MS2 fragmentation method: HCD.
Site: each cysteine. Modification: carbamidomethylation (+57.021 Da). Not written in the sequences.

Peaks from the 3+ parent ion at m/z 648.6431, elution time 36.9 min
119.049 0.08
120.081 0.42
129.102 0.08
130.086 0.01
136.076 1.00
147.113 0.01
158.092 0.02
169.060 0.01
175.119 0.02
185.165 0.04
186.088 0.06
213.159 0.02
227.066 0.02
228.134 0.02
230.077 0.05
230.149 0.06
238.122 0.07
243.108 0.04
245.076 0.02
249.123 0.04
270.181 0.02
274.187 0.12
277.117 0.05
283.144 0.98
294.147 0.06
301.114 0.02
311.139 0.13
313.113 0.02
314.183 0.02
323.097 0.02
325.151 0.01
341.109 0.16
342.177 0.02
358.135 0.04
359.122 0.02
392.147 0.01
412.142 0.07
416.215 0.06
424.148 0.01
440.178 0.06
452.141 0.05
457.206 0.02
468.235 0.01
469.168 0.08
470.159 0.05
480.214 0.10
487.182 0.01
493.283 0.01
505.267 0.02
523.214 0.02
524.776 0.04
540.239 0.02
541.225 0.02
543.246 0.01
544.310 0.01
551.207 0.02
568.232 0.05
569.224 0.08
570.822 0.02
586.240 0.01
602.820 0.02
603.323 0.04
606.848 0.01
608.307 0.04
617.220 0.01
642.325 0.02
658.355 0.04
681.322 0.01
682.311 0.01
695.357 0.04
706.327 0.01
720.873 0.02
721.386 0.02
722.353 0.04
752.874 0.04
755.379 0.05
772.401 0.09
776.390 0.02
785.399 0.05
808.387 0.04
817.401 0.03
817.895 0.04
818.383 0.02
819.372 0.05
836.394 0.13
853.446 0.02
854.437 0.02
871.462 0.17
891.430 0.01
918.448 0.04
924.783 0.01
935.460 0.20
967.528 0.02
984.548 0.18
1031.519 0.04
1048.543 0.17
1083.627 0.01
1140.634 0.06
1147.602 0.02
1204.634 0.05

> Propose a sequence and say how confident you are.
YFEDNAGVIVNNKGEM[+15.9949]K 0.99

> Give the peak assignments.
Imm-F 120.081
y_1-H2O 129.102
y_1-NH3 130.086
Imm-Y 136.076
y_1 147.113
internal-NA-CO 158.092
internal-VI-CO 185.165
internal-NA 186.088
internal-VI 213.159
internal-ED-H2O 227.066
internal-AGV 228.134
internal-DN 230.077
y_2-CH4SO 230.149
internal-NAG 243.108
internal-ED 245.076
internal-GVI 270.181
y_2-NH3 277.117
a_2 283.144
y_2 294.147
internal-DNA 301.114
b_2 311.139
internal-EDN-H2O 341.109
internal-NAGV 342.177
internal-DNAG 358.135
internal-EDN 359.122
internal-FED 392.147
y_4-CH4SO 416.215
b_3 440.178
y_8++ 468.235
y_4 480.214
y_9++ 524.776
y_5-CH4SO 544.310
y_11-CH4SO++ 570.822
y_11++ 602.820
y_5 608.307
y_6-CH4SO 658.355
y_13++ 695.357
y_14-CH4SO++ 720.873
y_6 722.353
y_14++ 752.874
y_15-CH4SO++ 785.399
y_15-H2O++ 808.387
y_15++ 817.401
y_15++ iso1 817.895
y_7-H2O 818.383
y_7-NH3 819.372
y_7 836.394
y_8-CH4SO 871.462
y_8 935.460
y_9-CH4SO 984.548
y_9-NH3 1031.519
y_9 1048.543
y_11-CH4SO 1140.634
y_10 1147.602
y_11 1204.634

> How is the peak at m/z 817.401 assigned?
The ion observed at m/z 817.401 is y_15++. It represents the last 15 residues (EDNAGVIVNNKGEMK), charge 2+.

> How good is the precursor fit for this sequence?
Error in ppm: -1.0 (calculated m/z 648.6438).

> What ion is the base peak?
Assignment for m/z 136.076: Imm-Y, i.e. the immonium ion of tyrosine.

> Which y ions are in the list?
y1, y2, y4, y5, y6, y7, y8, y9, y10, y11, y13, y14 and y15.